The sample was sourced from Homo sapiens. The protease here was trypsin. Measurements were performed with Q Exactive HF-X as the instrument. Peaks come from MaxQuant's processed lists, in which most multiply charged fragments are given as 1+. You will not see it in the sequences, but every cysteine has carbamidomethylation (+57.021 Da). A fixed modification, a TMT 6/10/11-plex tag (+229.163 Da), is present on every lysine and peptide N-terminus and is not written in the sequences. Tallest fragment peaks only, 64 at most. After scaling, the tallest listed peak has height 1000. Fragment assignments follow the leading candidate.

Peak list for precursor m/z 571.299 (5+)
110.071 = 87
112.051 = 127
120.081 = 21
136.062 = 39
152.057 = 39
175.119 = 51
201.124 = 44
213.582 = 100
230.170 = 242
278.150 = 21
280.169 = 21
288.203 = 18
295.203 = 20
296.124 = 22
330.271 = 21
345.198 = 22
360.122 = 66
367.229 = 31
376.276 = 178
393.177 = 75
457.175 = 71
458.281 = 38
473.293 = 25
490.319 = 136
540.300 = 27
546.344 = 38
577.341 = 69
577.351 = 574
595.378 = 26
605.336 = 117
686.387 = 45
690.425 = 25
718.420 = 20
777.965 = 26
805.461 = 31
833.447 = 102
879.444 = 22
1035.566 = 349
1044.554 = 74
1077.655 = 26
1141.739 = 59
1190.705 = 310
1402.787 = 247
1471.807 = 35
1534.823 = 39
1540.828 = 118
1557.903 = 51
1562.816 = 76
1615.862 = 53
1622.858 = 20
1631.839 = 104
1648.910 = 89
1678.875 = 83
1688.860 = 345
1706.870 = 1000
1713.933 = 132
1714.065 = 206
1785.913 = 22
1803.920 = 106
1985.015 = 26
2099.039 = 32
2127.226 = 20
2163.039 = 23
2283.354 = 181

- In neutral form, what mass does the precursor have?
  Computed: 2851.459 Da. Method: (m/z − 1.00728) × 5.

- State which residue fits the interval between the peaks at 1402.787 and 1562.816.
  The gap equals 160.029 and corresponds to cysteine (C) with carbamidomethylation, which has a residue mass of 160.031.

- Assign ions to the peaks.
  376.276,y1
490.319,y2
577.351,y3
805.461,y5
367.229,b1
605.336,b3
718.420,b4
833.447,b5
1190.705,b6
1402.787,b8
1562.816,b9
1706.870,b11
1803.920,b12
2163.039,b15
473.293,y2-NH3
1631.839,b10-H2O
1688.860,b11-H2O
1785.913,b12-H2O
2099.039,b15-CH4SO
577.341,a3
690.425,a4
1534.823,a9
1678.875,a11
201.124,internal IS
360.122,internal PM(ox)D
457.175,internal PPM(ox)D
110.071,imm H
230.170,cleaved tag

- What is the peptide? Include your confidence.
  HTHIDKPDCSGPPM(ox)DISNK
Match probability: 99%
Competing matches: none

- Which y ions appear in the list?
  y1, y2, y3 and y5.

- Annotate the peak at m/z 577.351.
  Identity of m/z 577.351: y3 - the last 3 residues (SNK), charge 1+.

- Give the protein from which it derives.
  Transmembrane 9 superfamily member 2 (TM9SF2, Q99805), residues 242 to 260.

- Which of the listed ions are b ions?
  b1, b3, b4, b5, b6, b8, b9, b11, b12 and b15.